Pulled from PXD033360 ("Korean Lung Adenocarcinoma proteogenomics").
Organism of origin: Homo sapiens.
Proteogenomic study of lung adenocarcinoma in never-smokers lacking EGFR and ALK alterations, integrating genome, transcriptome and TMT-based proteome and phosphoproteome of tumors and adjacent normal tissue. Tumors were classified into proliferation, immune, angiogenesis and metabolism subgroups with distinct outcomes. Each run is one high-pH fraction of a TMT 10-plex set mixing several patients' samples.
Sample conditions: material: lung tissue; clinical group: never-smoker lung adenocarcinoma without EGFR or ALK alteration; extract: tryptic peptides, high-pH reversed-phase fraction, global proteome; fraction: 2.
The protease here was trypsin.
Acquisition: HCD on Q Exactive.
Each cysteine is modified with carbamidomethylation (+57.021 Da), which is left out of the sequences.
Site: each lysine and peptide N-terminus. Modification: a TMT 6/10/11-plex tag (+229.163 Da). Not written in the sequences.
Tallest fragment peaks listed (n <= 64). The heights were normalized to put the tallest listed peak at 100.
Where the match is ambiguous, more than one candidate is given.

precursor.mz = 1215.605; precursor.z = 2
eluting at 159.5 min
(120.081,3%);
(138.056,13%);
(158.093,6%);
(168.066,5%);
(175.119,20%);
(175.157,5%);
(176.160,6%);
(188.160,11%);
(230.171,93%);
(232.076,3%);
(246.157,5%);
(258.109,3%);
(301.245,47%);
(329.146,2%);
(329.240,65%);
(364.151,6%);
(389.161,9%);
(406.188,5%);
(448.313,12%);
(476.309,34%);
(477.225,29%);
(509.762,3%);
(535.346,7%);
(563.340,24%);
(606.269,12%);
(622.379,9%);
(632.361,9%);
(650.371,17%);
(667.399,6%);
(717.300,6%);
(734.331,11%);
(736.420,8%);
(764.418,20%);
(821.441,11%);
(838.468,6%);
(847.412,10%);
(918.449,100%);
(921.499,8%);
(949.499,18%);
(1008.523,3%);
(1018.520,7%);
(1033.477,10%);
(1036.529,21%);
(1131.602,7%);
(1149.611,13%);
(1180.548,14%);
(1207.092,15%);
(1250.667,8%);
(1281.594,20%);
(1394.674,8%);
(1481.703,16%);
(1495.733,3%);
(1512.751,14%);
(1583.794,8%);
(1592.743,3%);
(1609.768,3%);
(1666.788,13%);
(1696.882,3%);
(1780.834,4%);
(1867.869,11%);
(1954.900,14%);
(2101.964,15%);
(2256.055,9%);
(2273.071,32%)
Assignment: VFSSNGQSITFDAIQEACAR
Assignment confidence: 0.99
Competing matches: nothing close
Bonds covered: 19 of 19
Order taken from the database: none
Assigned peaks: F immonium 120.081, y(1)-NH3 158.093, y(1) 175.119, intact tag 230.171, internal-AC 232.076, y(2) 246.157, internal-QE 258.109, a(1) 301.245, internal-QEA 329.146, b(1) 329.240, internal-TFD 364.151, y(3)-NH3 389.161, y(3) 406.188, a(2) 448.313, b(2) 476.309, y(4) 477.225, a(3) 535.346, b(3) 563.340, y(5) 606.269, a(4) 622.379, b(4)-H2O 632.361, b(4) 650.371, y(6)-NH3 717.300, y(6) 734.331, a(5) 736.420, b(5) 764.418, b(6) 821.441, y(7) 847.412, y(8) 918.449, a(7) 921.499, b(7) 949.499, b(8)-H2O 1018.520, y(9) 1033.477, b(8) 1036.529, b(9)-H2O 1131.602, b(9) 1149.611, y(10) 1180.548, parent-NH3++ 1207.092, b(10) 1250.667, y(11) 1281.594, y(12) 1394.674, y(13) 1481.703, b(12)-NH3 1495.733, b(12) 1512.751, b(13) 1583.794, y(14)-NH3 1592.743, y(14) 1609.768, y(15) 1666.788, b(14) 1696.882, y(16) 1780.834, y(17) 1867.869, y(18) 1954.900, y(19) 2101.964